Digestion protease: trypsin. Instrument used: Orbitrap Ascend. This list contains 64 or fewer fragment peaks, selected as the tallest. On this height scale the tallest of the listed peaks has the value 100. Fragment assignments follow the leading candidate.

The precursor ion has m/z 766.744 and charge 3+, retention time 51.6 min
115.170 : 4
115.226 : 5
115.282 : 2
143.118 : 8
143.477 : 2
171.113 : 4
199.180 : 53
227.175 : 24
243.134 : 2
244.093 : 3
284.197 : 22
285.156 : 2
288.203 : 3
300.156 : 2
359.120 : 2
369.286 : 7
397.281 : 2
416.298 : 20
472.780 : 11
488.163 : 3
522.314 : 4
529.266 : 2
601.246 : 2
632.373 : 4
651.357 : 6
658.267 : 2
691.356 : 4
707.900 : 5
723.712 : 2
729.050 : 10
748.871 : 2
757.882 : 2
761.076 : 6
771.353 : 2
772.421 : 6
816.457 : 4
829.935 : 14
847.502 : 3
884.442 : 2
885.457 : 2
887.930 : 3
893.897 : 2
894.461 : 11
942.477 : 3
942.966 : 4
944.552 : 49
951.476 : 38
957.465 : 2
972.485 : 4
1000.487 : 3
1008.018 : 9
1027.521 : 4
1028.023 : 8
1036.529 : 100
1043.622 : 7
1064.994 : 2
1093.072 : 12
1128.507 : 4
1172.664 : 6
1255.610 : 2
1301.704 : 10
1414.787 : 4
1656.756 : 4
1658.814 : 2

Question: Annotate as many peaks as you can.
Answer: 143.118 -> int(LG-CO), 171.113 -> int(LG), 199.180 -> a2+, 227.175 -> b2+, 243.134 -> int(EI), 244.093 -> int(NE), 284.197 -> b3+, 285.156 -> int(GLN), 359.120 -> int(NED), 369.286 -> a4+, 397.281 -> b4+, 416.298 -> y3+, 472.780 -> y8++, 488.163 -> int(NEDE), 522.314 -> y9++, 632.373 -> y5+, 651.357 -> y11++, 691.356 -> y18+++, 707.900 -> y12++, 729.050 -> y19+++, 761.076 -> parent-NH3+++, 772.421 -> y13++, 829.935 -> y14++, 847.502 -> y7+, 884.442 -> b8+, 885.457 -> y15-H2O++, 894.461 -> y15++, 942.477 -> y16-H2O++, 942.966 -> y16-NH3++, 944.552 -> y8+, 951.476 -> y16++, 1008.018 -> y17++, 1027.521 -> y18-H2O++, 1028.023 -> y18-NH3++, 1036.529 -> y18++, 1043.622 -> y9+, 1093.072 -> y19++, 1172.664 -> y10+, 1255.610 -> b11+, 1301.704 -> y11+, 1414.787 -> y12+

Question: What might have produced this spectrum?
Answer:
#1 ILGLNEDEIEEVPSKTDLRK (99%)